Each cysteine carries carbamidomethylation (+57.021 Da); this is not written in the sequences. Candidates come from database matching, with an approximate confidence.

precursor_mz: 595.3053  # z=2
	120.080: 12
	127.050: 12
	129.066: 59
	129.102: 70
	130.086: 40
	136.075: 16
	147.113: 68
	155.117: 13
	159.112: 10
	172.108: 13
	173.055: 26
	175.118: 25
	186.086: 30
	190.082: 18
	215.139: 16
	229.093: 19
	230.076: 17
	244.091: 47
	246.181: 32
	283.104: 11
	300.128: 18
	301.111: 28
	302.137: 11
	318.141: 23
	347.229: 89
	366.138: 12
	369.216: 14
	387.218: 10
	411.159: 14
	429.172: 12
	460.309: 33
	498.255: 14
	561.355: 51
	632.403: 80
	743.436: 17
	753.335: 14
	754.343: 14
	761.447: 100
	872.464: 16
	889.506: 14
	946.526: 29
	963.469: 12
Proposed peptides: {"AGN[+0.9840]GQEATITVK": 0.98}
Molecular formula: C49H84N14O20; Calculated monoisotopic mass: 1188.5986 Da; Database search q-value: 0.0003; Source protein: Heparan sulfate proteoglycan 2 (Hspg2, F1LTJ5); Precursor neutral mass: 1188.596 Da; Order not fixed by the main ion series: A1-G2
Peak identities:
y7 761.447
y3 347.229
y6 632.403
y1-H2O 129.102
y1 147.113
b2 129.066
y5 561.355
b3 244.091
y1-NH3 130.086
y4 460.309
y2 246.181
GQ internal 186.086
y9 946.526
b4 301.111
GN[+0.9840] internal 173.055
GN[+0.9840]G internal 230.076
y7-H2O 743.436
y8-NH3 872.464
TI internal 215.139
y8 889.506
b5-H2O 411.159
b5 429.172
b4-H2O 283.104
EAT internal 302.137

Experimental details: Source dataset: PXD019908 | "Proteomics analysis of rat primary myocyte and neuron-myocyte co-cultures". Sample source (organism): Rattus norvegicus. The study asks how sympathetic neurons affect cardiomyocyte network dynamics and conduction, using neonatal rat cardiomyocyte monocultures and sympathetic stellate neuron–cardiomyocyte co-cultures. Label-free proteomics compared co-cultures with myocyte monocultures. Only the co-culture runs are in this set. Proteins were subjected to digestion with trypsin. The spectra were recorded on Q Exactive.